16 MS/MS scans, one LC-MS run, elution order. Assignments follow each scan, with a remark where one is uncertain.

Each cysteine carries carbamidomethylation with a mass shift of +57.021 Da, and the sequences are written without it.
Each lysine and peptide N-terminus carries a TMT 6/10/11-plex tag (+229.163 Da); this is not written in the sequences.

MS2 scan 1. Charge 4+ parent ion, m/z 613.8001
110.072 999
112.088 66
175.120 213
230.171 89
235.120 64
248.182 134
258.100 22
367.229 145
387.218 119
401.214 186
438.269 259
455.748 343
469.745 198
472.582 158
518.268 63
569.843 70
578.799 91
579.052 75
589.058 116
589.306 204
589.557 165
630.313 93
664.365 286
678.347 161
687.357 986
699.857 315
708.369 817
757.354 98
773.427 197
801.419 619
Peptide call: HAPEHHPGHGDRLS(ph)PGERR selected as M+1
Confidence: 0.90
Alternative assignments: none
Share of listed intensity explained: 65%
Cleavages seen: 7 of 18
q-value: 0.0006
Matched peaks:
- immonium H, 110.072
- immonium R-NH3, 112.088
- y1, 175.120
- tag ion, 230.171
- internal HP, 235.120
- b1, 367.229
- b5++, 401.214
- b2, 438.269
- b6++, 469.745
- b7++, 518.268
- precursor-H3PO4++++, 589.058
- precursor-H3PO4++++ 13C, 589.306
- precursor-H3PO4++++ 13C2, 589.557
- b4, 664.365
- y13-H3PO4++, 708.369
- y13++, 757.354
- a5, 773.427
- b5, 801.419

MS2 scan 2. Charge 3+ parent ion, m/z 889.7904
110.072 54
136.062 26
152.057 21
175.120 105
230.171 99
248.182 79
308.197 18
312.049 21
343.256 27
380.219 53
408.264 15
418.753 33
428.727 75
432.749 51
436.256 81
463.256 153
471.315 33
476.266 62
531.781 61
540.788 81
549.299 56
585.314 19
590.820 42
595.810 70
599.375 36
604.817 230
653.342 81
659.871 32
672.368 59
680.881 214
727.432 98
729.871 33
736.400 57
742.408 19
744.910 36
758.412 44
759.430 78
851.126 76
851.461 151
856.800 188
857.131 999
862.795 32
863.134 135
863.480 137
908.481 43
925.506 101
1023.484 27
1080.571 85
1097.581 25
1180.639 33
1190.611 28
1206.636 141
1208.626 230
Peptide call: LQQQHSEQPPLQPS(ph)PVMTRR selected as M+1
Confidence: 0.99
Alternative assignments: none
Share of listed intensity explained: 73%
Cleavages seen: 13 of 19
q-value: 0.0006
Matched peaks:
- immonium H, 110.072
- y1, 175.120
- tag ion, 230.171
- internal PPL, 308.197
- b1, 343.256
- y6++, 380.219
- b5++, 432.749
- internal QPPL, 436.256
- y8-H3PO4++, 463.256
- b2, 471.315
- b6++, 476.266
- b7-H2O++, 531.781
- b7++, 540.788
- b8-H2O++, 595.810
- b3, 599.375
- b8++, 604.817
- b9++, 653.342
- y12-H3PO4++, 680.881
- b4, 727.432
- y12++, 729.871
- y6-NH3, 742.408
- y13-H3PO4++, 744.910
- b11++, 758.412
- y6, 759.430
- precursor-H3PO4+++, 856.800
- precursor-H3PO4+++ 13C, 857.131
- y8-H3PO4, 925.506
- y8, 1023.484
- b7, 1080.571
- a8, 1180.639
- b8-H2O, 1190.611
- b8, 1208.626

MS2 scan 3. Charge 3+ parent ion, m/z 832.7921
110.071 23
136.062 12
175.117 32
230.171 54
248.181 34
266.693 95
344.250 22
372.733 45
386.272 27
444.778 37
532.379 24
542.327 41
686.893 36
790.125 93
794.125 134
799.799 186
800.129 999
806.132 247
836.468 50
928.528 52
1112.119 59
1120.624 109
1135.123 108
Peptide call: RSS(ph)AIGIENIQEVQEKR selected as M+1
Confidence: 0.60
Alternative assignments: RS(ph)SAIGIENIQEVQEKR selected as M+1 - 0.25
The fragments leave the site open.
Matched peaks (top candidate):
- y1, 175.117
- tag ion, 230.171
- y2++, 266.693
- b1, 386.272
- y5++, 444.778
- y2, 532.379
- b3-H3PO4, 542.327
- y9++, 686.893
- precursor-H3PO4+++, 799.799
- precursor-H3PO4+++ 13C, 800.129
- y12++, 836.468
- y14++, 928.528

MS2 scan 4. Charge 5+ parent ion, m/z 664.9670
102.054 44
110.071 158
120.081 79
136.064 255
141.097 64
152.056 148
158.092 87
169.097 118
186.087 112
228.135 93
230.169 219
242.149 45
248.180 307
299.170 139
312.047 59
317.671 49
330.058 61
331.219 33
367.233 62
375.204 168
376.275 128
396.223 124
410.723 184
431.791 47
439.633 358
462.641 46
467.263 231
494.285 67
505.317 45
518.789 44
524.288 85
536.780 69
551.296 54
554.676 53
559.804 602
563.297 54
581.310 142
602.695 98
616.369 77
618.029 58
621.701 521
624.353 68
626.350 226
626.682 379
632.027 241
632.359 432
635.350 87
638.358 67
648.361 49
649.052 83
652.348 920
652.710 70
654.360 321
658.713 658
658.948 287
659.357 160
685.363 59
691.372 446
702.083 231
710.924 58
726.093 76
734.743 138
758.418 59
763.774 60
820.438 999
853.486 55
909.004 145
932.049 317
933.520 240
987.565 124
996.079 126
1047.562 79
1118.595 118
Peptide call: TYSAPAINAIQGGSFES(ph)PKKEK selected as M+1
Confidence: 0.80
Alternative assignments: TYSAPAINAIQGGS(ph)FESPKKEK selected as M+1 - 0.20
The fragments leave the site open.
Matched peaks (top candidate):
- immonium E, 102.054
- immonium F, 120.081
- tag ion, 230.169
- internal AIN, 299.170
- b1, 331.219
- y1, 376.275
- internal PAIN, 396.223
- y3++, 431.791
- y5+++, 439.633
- internal PAINA, 467.263
- b2, 494.285
- y2, 505.317
- b3-H2O, 563.297
- b3, 581.310
- a4, 624.353
- y10+++, 635.350
- b4, 652.348
- y11+++, 654.360
- y5++, 658.948
- y13+++, 734.743
- y14+++, 758.418
- b6, 820.438
- y11-H3PO4++, 932.049
- b7, 933.520
- y12-H3PO4++, 996.079
- b8, 1047.562
- b9, 1118.595

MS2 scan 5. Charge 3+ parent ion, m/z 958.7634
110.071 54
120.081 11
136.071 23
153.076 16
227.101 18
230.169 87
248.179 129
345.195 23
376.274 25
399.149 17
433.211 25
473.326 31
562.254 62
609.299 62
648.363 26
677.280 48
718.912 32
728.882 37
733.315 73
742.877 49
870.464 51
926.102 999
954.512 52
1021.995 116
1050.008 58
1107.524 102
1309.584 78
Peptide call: DSEGDSLGARPGLPYGLS(ph)DDESGGGR selected as M+1
Confidence: 0.90
Alternative assignments: none
Share of listed intensity explained: 31%
Cleavages seen: 7 of 25
Matched peaks:
- tag ion, 230.169
- b1, 345.195
- y5, 433.211
- y6, 562.254
- b10++, 609.299
- y7, 677.280
- b5, 733.315
- b13++, 742.877
- y21-H3PO4++, 1021.995
- b19-H3PO4++, 1050.008
- b20-H3PO4++, 1107.524

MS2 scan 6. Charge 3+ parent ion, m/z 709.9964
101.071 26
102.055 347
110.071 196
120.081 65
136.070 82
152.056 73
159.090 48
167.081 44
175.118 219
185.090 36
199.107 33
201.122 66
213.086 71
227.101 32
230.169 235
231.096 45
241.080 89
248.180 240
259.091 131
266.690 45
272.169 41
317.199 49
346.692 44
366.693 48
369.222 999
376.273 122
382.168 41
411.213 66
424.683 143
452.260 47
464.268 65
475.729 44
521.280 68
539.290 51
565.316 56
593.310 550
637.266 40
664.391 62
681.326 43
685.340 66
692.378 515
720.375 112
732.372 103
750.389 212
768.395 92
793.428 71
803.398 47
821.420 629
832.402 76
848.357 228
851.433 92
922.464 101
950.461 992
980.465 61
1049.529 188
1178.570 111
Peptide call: SFEVEEVETPNST(ph)PPR selected as M+1
Confidence: 0.90
Alternative assignments: SFEVEEVETPNS(ph)TPPR selected as M+1 - 0.10
The fragments leave the site open.
Share of listed intensity explained: 77%
Cleavages seen: 13 of 15
Matched peaks (top candidate):
- immonium E, 102.055
- immonium F, 120.081
- y1, 175.118
- internal TP, 199.107
- internal ET-H2O, 213.086
- tag ion, 230.169
- internal ET, 231.096
- internal EE-H2O, 241.080
- internal EE, 259.091
- y2, 272.169
- b1, 317.199
- y3, 369.222
- y7++, 424.683
- y4-H3PO4, 452.260
- b2, 464.268
- y5-H3PO4, 539.290
- a3, 565.316
- b3, 593.310
- y5, 637.266
- b4, 692.378
- y7-H3PO4, 750.389
- a5, 793.428
- b5, 821.420
- y7, 848.357
- y8-H3PO4, 851.433
- a6, 922.464
- b6, 950.461
- y9-H3PO4, 980.465
- b7, 1049.529
- b8, 1178.570

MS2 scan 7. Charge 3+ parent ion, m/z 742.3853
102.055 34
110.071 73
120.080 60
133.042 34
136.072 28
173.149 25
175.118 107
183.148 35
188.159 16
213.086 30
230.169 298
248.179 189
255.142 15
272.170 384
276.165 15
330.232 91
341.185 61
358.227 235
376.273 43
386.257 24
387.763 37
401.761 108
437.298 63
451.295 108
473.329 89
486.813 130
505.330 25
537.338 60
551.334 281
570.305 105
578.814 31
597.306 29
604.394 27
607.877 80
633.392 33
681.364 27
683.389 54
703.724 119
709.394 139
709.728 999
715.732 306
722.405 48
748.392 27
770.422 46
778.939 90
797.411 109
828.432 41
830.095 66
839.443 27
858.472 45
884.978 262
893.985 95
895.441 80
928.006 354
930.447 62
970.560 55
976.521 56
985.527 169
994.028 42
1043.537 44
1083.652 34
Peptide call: QPDISCILGTGGKS(ph)PR selected as M+1
Confidence: 0.95
Alternative assignments: none
Share of listed intensity explained: 53%
Cleavages seen: 8 of 15
Matched peaks:
- immonium C(cam), 133.042
- y1, 175.118
- tag ion, 230.169
- y2-NH3, 255.142
- y2, 272.170
- a1, 330.232
- b1, 358.227
- b3, 570.305
- b4, 683.389
- precursor-H3PO4+++, 709.394
- precursor-H3PO4+++ 13C, 709.728
- b5, 770.422
- y13-H3PO4++, 778.939
- b13-NH3++, 884.978
- b14-H3PO4++, 928.006
- b6, 930.447
- y8-H3PO4, 970.560
- b7, 1043.537

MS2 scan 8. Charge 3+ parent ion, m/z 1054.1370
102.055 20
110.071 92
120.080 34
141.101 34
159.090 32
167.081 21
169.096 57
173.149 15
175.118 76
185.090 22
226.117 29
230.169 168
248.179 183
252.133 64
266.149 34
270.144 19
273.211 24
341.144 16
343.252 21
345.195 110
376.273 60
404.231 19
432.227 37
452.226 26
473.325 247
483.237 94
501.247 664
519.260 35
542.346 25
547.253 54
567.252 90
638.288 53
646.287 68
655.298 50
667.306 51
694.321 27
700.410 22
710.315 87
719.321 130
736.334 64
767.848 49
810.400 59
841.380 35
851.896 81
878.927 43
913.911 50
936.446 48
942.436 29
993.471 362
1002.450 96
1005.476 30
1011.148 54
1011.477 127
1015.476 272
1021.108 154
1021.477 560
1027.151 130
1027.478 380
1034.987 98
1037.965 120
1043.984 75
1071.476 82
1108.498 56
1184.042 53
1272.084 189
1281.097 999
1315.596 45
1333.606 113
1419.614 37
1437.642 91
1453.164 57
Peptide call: DSS(ph)PPGPRPTAFFCPQDGSLGAGSSAMR selected as M+1
Confidence: 0.90
Alternative assignments: none
Share of listed intensity explained: 45%
Cleavages seen: 10 of 27
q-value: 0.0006
Matched peaks:
- immonium F, 120.080
- y1, 175.118
- internal PQ, 226.117
- tag ion, 230.169
- internal PPG, 252.133
- internal PTA, 270.144
- internal PQD, 341.144
- b1, 345.195
- a2, 404.231
- b2, 432.227
- b3-H3PO4, 501.247
- y14++, 667.306
- y8, 736.334
- b14++, 913.911
- y10, 936.446
- y11, 993.471
- b17-H3PO4++, 1034.987
- y12, 1108.498
- y23++, 1184.042
- y25-H2O++, 1272.084
- y25++, 1281.097
- y14-H2O, 1315.596
- y14, 1333.606

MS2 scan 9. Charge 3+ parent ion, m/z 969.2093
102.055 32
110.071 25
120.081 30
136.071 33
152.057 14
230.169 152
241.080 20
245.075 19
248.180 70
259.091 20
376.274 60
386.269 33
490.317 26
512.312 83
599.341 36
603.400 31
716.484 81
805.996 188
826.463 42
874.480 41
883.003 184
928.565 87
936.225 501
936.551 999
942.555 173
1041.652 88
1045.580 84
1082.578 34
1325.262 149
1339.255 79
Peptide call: RGS(ph)SPGSLEIPKDLPDILNK selected as M+2
Confidence: 0.40
Alternative assignments: RGSS(ph)PGSLEIPKDLPDILNK selected as M+2 - 0.40; RGSSPGS(ph)LEIPKDLPDILNK selected as M+2 - 0.15
The fragments leave the site open.
Matched peaks (top candidate):
- immonium E, 102.055
- tag ion, 230.169
- y1, 376.274
- b1, 386.269
- y2, 490.317
- b3-H3PO4, 512.312
- b4-H3PO4, 599.341
- y3, 603.400
- y4, 716.484
- y10++, 805.996
- b12++, 874.480
- b13-H3PO4++, 883.003
- y6, 928.565
- y7, 1041.652
- b16-H3PO4++, 1045.580
- b9-H3PO4, 1082.578

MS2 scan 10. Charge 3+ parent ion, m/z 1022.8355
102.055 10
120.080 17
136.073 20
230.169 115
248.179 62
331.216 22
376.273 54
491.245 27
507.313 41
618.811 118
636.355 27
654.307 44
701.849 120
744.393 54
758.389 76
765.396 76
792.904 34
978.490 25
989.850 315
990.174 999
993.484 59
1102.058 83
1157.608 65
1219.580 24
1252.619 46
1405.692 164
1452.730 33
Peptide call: TCYPLESRPS(ph)LSLGTITDEEMK selected as M+1
Confidence: 0.95
Alternative assignments: none
Share of listed intensity explained: 39%
Cleavages seen: 11 of 21
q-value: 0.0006
Matched peaks:
- immonium E, 102.055
- immonium Y, 136.073
- tag ion, 230.169
- b1, 331.216
- y1, 376.273
- b2, 491.245
- y2, 507.313
- b8++, 618.811
- y3, 636.355
- b3, 654.307
- b10-H3PO4++, 701.849
- b11-H3PO4++, 758.389
- y4, 765.396
- b6, 993.484
- b18-H3PO4++, 1102.058
- y19-H3PO4++, 1157.608
- b8-NH3, 1219.580
- y9, 1252.619
- y11, 1452.730

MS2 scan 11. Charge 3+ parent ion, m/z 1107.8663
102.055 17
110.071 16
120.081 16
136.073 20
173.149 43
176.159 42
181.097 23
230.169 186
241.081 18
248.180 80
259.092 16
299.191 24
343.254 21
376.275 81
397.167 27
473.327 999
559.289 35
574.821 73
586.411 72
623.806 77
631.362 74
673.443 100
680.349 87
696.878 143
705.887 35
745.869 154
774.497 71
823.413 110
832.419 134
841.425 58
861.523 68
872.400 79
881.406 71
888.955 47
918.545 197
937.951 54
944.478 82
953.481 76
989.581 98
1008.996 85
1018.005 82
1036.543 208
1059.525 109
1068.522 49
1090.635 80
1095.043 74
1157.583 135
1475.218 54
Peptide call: S(ph)FSKEELMSS(ph)DLEETAGSTSIPK selected as M+1
Confidence: 0.55
Alternative assignments: S(ph)FSKEELMS(ph)SDLEETAGSTSIPK selected as M+1 - 0.40
The fragments leave the site open.
Matched peaks (top candidate):
- immonium E, 102.055
- immonium F, 120.081
- tag ion, 230.169
- internal EE-H2O, 241.081
- internal EE, 259.092
- y1, 376.275
- b1, 397.167
- y2, 473.327
- b5++, 559.289
- b6-H3PO4++, 574.821
- y3, 586.411
- b6++, 623.806
- b7-H3PO4++, 631.362
- y4, 673.443
- b7++, 680.349
- b8-H3PO4++, 696.878
- b8++, 745.869
- y5, 774.497
- y6, 861.523
- b11-H3PO4++, 881.406
- y7, 918.545
- b12-H3PO4++, 937.951
- y8, 989.581
- y9, 1090.635

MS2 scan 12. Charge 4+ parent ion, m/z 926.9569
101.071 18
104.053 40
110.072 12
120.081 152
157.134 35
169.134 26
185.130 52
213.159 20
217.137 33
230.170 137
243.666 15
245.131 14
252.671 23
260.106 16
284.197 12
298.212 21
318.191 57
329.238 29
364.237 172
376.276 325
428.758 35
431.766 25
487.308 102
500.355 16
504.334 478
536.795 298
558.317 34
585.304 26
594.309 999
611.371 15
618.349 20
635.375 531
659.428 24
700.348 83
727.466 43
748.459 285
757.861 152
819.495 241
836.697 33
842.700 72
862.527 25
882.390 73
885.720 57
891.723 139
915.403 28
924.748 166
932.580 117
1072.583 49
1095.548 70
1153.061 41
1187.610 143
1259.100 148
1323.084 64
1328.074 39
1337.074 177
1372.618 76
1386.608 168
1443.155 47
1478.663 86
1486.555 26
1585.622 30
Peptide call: IRLDETDDPDDYGDRESGCSFVLALMQK selected as M+1
Confidence: 0.99
Alternative assignments: none
Share of listed intensity explained: 89%
Cleavages seen: 14 of 27
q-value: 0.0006
Matched peaks:
- immonium Q, 101.071
- immonium M, 104.053
- immonium F, 120.081
- internal LA-CO, 157.134
- internal LA, 185.130
- internal VL, 213.159
- internal LM-CO, 217.137
- tag ion, 230.170
- internal LM, 245.131
- y2++, 252.671
- internal MQ, 260.106
- internal VLA, 284.197
- b3-NH3++, 298.212
- y3++, 318.191
- b4++, 364.237
- y1, 376.276
- b5++, 428.758
- y2-NH3, 487.308
- y2, 504.334
- b7++, 536.795
- b8-H2O++, 585.304
- b8++, 594.309
- y3-NH3, 618.349
- y3, 635.375
- b10++, 700.348
- b4, 727.466
- y4, 748.459
- b11++, 757.861
- y5, 819.495
- b20+++, 842.700
- b21+++, 891.723
- b22+++, 924.748
- y6, 932.580
- b7, 1072.583
- y17++, 1095.548
- y18++, 1153.061
- b8, 1187.610
- y20++, 1259.100
- b21-H2O++, 1328.074
- b21++, 1337.074
- b22++, 1386.608
- b23++, 1443.155

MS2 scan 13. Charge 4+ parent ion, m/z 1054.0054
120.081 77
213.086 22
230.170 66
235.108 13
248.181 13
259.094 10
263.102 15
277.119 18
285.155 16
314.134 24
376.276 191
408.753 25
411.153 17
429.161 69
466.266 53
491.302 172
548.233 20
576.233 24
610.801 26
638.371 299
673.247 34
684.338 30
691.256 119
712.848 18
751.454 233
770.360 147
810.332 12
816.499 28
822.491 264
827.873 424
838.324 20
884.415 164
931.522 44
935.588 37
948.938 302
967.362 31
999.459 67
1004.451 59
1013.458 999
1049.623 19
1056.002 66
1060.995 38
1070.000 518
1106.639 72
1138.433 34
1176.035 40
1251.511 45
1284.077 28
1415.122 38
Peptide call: NKDDECFGDDIEEIPDTDFDFEGNLALFDK selected as M+2
Confidence: 0.99
Alternative assignments: none
Share of listed intensity explained: 92%
Cleavages seen: 21 of 29
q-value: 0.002
Matched peaks:
- immonium F, 120.081
- internal PD, 213.086
- tag ion, 230.170
- internal DF-CO, 235.108
- internal EE, 259.094
- internal DF, 263.102
- internal FE, 277.119
- internal GNL, 285.155
- internal PDT, 314.134
- y1, 376.276
- b3++, 408.753
- internal PDTD, 429.161
- b4++, 466.266
- y2, 491.302
- internal PDTDF, 576.233
- b6++, 610.801
- y3, 638.371
- b7++, 684.338
- internal PDTDFD, 691.256
- b8++, 712.848
- y4, 751.454
- b9++, 770.360
- b3, 816.499
- y5, 822.491
- b10++, 827.873
- b11++, 884.415
- b4, 931.522
- b12++, 948.938
- b13-H2O++, 1004.451
- b13++, 1013.458
- y7, 1049.623
- b14-H2O++, 1060.995
- b14++, 1070.000
- y8, 1106.639
- b16++, 1176.035
- b18++, 1284.077
- b20++, 1415.122

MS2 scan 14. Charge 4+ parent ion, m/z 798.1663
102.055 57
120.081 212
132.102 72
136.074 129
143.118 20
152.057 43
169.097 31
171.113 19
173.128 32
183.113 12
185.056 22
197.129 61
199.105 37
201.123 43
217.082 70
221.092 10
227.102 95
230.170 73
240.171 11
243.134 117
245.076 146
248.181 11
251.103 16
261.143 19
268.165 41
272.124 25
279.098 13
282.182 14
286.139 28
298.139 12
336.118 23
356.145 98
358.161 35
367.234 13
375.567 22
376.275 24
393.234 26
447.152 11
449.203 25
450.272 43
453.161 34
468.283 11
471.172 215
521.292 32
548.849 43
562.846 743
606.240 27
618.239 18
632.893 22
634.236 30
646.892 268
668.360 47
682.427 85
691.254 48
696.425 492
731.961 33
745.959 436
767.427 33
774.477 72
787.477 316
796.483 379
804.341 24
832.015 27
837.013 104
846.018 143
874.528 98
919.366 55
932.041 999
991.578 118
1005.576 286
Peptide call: YGAFVKPAVVTVGDFPEEDYGLDEI selected as M+1
Confidence: 0.99
Alternative assignments: none
Share of listed intensity explained: 88%
Cleavages seen: 15 of 24
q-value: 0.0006
Matched peaks:
- immonium E, 102.055
- immonium F, 120.081
- y1, 132.102
- immonium Y, 136.074
- internal AV-CO, 143.118
- internal PA, 169.097
- internal AV, 171.113
- internal VT-CO, 173.128
- internal VT-H2O, 183.113
- internal PE-CO, 199.105
- internal VT, 201.123
- internal ED-CO, 217.082
- internal YG, 221.092
- internal PE, 227.102
- tag ion, 230.170
- y2-H2O, 243.134
- internal ED, 245.076
- internal DY-CO, 251.103
- y2, 261.143
- internal PAV, 268.165
- internal VGD, 272.124
- internal DY, 279.098
- internal GLD, 286.139
- internal DYG, 336.118
- internal PEE, 356.145
- y3-H2O, 358.161
- internal PAVV, 367.234
- b1, 393.234
- internal DYGL, 449.203
- internal PAVVT, 468.283
- internal PEED, 471.172
- b3, 521.292
- b6++, 562.846
- internal PEEDY, 634.236
- b8++, 646.892
- b4, 668.360
- internal PEEDYG, 691.254
- b9++, 696.425
- b10++, 745.959
- b5, 767.427
- b11-H2O++, 787.477
- b11++, 796.483
- b12-H2O++, 837.013
- b12++, 846.018
- b13++, 874.528
- b14++, 932.041
- b15++, 1005.576

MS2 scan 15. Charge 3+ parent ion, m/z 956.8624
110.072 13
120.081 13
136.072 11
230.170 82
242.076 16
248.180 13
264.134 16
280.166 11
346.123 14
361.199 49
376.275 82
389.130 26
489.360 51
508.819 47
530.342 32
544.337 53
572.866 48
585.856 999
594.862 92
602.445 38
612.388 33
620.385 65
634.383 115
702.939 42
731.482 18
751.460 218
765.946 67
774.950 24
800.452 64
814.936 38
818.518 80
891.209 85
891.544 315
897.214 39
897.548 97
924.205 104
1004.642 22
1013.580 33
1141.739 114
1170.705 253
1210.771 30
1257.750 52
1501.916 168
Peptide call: MLGQKAT(ph)PPPS(ph)PLLSELLK selected as M+1
Confidence: 0.99
Alternative assignments: none
Share of listed intensity explained: 66%
Cleavages seen: 9 of 18
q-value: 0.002
Matched peaks:
- tag ion, 230.170
- y1, 376.275
- y2, 489.360
- b5++, 508.819
- b6++, 544.337
- b7-H3PO4++, 585.856
- y3, 602.445
- b8-H3PO4++, 634.383
- y11-H3PO4++, 702.939
- y4, 731.482
- y12-H3PO4++, 751.460
- y12++, 800.452
- b11-H3PO4++, 814.936
- y5, 818.518
- y8, 1141.739
- b7-H3PO4, 1170.705
- y9-H3PO4, 1210.771
- y12-H3PO4, 1501.916

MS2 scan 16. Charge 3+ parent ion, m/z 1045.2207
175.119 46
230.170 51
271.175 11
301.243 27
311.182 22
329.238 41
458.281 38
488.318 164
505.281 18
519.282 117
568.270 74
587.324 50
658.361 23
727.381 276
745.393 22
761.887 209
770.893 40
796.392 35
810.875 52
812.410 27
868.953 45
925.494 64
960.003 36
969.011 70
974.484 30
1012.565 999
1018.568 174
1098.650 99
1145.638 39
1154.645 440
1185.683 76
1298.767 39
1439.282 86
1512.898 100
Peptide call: VEEAS(ph)PGRPSSVDTLLSPTALIDSILR selected as M+1
Confidence: 0.98
Alternative assignments: none
Share of listed intensity explained: 61%
Cleavages seen: 12 of 26
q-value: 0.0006
Matched peaks:
- y1, 175.119
- tag ion, 230.170
- y2-NH3, 271.175
- a1, 301.243
- internal PGR, 311.182
- b1, 329.238
- b2, 458.281
- y4, 488.318
- b8-H3PO4++, 519.282
- b8++, 568.270
- b3, 587.324
- b4, 658.361
- b5-H3PO4, 727.381
- b13-H3PO4++, 761.887
- b13++, 810.875
- b14-H3PO4++, 812.410
- b15-H3PO4++, 868.953
- b16-H3PO4++, 925.494
- b17-H3PO4++, 969.011
- b16++, 974.484
- y10, 1098.650
- y22-H2O++, 1145.638
- y22++, 1154.645
- y11, 1185.683
- y12, 1298.767
- y14, 1512.898

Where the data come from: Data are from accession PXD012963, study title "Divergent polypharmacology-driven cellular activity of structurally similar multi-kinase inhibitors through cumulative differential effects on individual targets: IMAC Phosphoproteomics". Taxonomy: Homo sapiens. Sample details: strain: NCI-H1155; material: cells; health: lung cancer cell line; dose: 1 µM; time: 3 h; extract: IMAC phosphopeptide enrichment; tmt channels: DMSO vehicle, foretinib, cabozantinib (duplicates each). The digest was prepared with trypsin. Spectrometer: Q Exactive.